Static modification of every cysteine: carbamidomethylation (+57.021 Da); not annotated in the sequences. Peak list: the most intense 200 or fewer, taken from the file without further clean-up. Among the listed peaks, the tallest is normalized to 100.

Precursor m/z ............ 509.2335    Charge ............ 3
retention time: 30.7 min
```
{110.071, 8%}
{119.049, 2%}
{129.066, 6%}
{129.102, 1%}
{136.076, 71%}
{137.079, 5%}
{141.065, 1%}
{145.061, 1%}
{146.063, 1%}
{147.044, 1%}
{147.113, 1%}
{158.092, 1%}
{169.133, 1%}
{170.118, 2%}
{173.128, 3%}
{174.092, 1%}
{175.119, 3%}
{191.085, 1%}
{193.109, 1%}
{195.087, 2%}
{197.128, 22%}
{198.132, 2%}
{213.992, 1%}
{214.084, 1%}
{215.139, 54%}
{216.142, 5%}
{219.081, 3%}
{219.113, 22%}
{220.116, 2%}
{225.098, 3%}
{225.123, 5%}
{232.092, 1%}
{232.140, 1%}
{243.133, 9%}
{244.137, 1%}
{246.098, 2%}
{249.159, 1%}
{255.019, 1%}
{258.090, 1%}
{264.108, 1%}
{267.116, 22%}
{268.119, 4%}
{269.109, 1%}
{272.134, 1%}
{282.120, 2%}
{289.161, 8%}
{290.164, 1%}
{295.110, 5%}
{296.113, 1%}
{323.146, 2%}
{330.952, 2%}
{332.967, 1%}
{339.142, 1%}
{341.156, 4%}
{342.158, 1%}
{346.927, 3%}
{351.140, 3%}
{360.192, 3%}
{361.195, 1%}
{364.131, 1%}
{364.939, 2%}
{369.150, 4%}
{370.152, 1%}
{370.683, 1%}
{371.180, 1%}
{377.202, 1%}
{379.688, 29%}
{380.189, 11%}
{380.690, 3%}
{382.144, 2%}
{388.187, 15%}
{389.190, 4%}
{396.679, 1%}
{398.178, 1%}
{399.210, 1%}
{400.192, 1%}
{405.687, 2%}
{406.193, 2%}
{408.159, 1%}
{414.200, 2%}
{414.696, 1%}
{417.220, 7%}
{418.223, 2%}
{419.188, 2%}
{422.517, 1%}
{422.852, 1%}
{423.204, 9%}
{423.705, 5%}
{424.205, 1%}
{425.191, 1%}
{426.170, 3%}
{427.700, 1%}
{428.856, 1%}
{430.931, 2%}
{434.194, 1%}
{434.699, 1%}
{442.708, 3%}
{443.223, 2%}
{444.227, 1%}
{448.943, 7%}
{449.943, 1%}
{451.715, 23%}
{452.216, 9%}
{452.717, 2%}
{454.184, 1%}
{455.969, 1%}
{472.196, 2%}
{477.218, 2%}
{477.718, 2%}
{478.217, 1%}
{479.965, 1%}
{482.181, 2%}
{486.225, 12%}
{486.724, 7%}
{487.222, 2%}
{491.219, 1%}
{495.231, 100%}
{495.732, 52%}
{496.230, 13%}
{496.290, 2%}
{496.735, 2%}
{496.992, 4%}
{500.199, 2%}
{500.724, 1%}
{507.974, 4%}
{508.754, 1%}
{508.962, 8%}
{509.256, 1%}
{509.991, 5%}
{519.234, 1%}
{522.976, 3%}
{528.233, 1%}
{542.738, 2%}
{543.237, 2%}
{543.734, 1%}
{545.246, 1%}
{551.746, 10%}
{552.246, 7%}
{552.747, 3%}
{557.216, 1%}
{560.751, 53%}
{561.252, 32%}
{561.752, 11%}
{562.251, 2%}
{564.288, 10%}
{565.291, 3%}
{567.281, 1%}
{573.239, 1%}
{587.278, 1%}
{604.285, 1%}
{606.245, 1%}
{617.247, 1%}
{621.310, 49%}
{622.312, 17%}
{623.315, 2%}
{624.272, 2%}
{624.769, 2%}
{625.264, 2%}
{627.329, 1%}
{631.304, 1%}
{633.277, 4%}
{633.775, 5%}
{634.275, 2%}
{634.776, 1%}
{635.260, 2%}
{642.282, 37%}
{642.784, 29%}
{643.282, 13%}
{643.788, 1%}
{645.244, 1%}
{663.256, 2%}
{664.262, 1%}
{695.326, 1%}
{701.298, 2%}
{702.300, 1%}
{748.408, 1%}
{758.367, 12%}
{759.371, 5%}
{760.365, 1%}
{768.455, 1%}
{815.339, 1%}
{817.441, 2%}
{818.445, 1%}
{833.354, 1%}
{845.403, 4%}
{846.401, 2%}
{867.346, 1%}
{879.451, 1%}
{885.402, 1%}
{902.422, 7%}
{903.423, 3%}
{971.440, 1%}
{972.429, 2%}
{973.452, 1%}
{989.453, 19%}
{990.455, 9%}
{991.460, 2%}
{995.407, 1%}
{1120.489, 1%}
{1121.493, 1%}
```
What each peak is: 175.119 (y1+ +R) | 232.140 (y2+ +G) | 289.161 (y3+ +G) | 417.220 (y4+ +Q) | 564.288 (y5+ +F) | 621.310 (y6+ +G) | 758.367 (y7+ +H) | 379.688 (y7++) | 845.403 (y8+ +S) | 423.204 (y8++) | 902.422 (y9+ +G) | 451.715 (y9++) | 989.453 (y10+ +S) | 495.231 (y10++) | 1120.489 (y11+ +M) | 560.751 (y11++) | 642.282 (y12++ +Y) | 243.133 (b2+ +EI) | 406.193 (b3+ +Y) | 624.272 (b5+ +MS) | 158.092 (y1-NH3+) | 272.134 (y3-NH3+) | 399.210 (y4-H2O+) | 400.192 (y4-NH3+) | 604.285 (y6-NH3+) | 414.200 (y8-H2O++) | 885.402 (y9-NH3+) | 442.708 (y9-H2O++) | 971.440 (y10-H2O+) | 972.429 (y10-NH3+) | 486.225 (y10-H2O++) | 551.746 (y11-H2O++) | 633.277 (y12-H2O++) | 633.775 (y12-NH3++) | 225.123 (b2-H2O+) | 388.187 (b3-H2O+) | 215.139 (a2+) | 145.061 (int. SG) | 191.085 (int. MS-CO) | 195.087 (int. HG) | 214.084 (int. SGS-H2O) | 219.081 (int. MS) | 225.098 (int. SH) | 232.092 (int. SGS) | 264.108 (int. GSH-H2O) | 267.116 (int. YM-CO) | 282.120 (int. GSH) | 295.110 (int. YM) | 339.142 (int. GSHG) | 342.158 (int. HGF) | 364.131 (int. YMS-H2O) | 369.150 (int. SGSH) | 382.144 (int. YMS) | 110.071 (H immonium) | 136.076 (Y immonium) | 137.079 (Y immonium isotope) | 216.142 (a2+ isotope) | 244.137 (b2+ isotope) | 268.119 (int. YM-CO isotope) | 290.164 (y3+ isotope) | 296.113 (int. YM isotope) | 370.152 (int. SGSH isotope) | 380.189 (y7++ isotope) | 380.690 (y7++ 2nd isotope) | 389.190 (b3-H2O+ isotope) | 418.223 (y4+ isotope) | 423.705 (y8++ isotope) | 424.205 (y8++ 2nd isotope) | 452.216 (y9++ isotope) | 452.717 (y9++ 2nd isotope) | 486.724 (y10-H2O++ isotope) | 487.222 (y10-H2O++ 2nd isotope) | 495.732 (y10++ isotope) | 496.230 (y10++ 2nd isotope) | 496.735 (y10++ 3rd isotope) | 552.246 (y11-H2O++ isotope) | 552.747 (y11-H2O++ 2nd isotope) | 561.252 (y11++ isotope) | 561.752 (y11++ 2nd isotope) | 562.251 (y11++ 3rd isotope) | 565.291 (y5+ isotope) | 622.312 (y6+ isotope) | 623.315 (y6+ 2nd isotope) | 634.275 (y12-NH3++ isotope) | 634.776 (y12-NH3++ 2nd isotope) | 642.784 (y12++ isotope) | 643.282 (y12++ 2nd isotope) | 643.788 (y12++ 3rd isotope) | 759.371 (y7+ isotope) | 846.401 (y8+ isotope) | 903.423 (y9+ isotope) | 990.455 (y10+ isotope) | 991.460 (y10+ 2nd isotope) | 1121.493 (y11+ isotope)
Assignment: EIYMSGSHGFQGGR
Certainty: secure, 99%
PTMs: none
Calculated monoisotopic mass: 1524.6780 Da
Intensity explained: 82%
Backbone bonds with an ion: 12 of 13
Source protein: Zinc finger protein 214 (ZNF214, Q9UL59)
Position in protein: 153-166
Neutral mass: 1524.679 Da

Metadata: The sample was taken from Homo sapiens. Digestion: trypsin. Fragmentation: HCD.